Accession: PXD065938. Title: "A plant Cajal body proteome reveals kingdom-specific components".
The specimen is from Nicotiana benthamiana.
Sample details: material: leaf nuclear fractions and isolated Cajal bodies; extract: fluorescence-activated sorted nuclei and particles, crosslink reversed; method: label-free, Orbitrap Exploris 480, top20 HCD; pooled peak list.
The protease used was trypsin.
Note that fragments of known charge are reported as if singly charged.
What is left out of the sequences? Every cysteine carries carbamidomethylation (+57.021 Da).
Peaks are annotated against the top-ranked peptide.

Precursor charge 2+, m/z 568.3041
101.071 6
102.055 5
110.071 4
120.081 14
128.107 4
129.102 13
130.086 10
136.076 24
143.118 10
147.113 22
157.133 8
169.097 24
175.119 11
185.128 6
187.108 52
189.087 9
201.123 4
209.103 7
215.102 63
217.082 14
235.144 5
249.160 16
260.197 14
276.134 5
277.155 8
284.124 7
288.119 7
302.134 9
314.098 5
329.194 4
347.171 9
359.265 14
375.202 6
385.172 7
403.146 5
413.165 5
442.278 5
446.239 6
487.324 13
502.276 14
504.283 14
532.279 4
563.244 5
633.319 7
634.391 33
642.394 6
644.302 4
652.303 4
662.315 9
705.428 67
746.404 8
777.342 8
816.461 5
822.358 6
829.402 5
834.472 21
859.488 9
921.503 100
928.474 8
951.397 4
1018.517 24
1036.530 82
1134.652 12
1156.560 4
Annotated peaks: 147.113 y1; 260.197 y2; 359.265 y3; 487.324 y4; 634.391 y5; 705.428 y6; 834.472 y7; 921.503 y8; 1036.530 y9; 215.102 b2; 302.134 b3; 777.342 b7; 129.102 y1-H2O; 130.086 y1-NH3; 816.461 y7-H2O; 1018.517 y9-H2O; 284.124 b3-H2O; 413.165 b4-H2O; 187.108 a2; 189.087 int SE-CO; 217.082 int SE; 276.134 int FQ; 288.119 int SEA; 347.171 int AFQ; 375.202 int FQV; 403.146 int DSEA; 446.239 int AFQV; 101.071 immonium Q; 102.055 immonium E; 120.081 immonium F
Assignment: VDSEAFQVLK
Match confidence: very strong
Monoisotopic mass: 1134.5921 Da
Error: +1.4 ppm
Intensity explained: 70%
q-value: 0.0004
Neutral mass: 1134.594 Da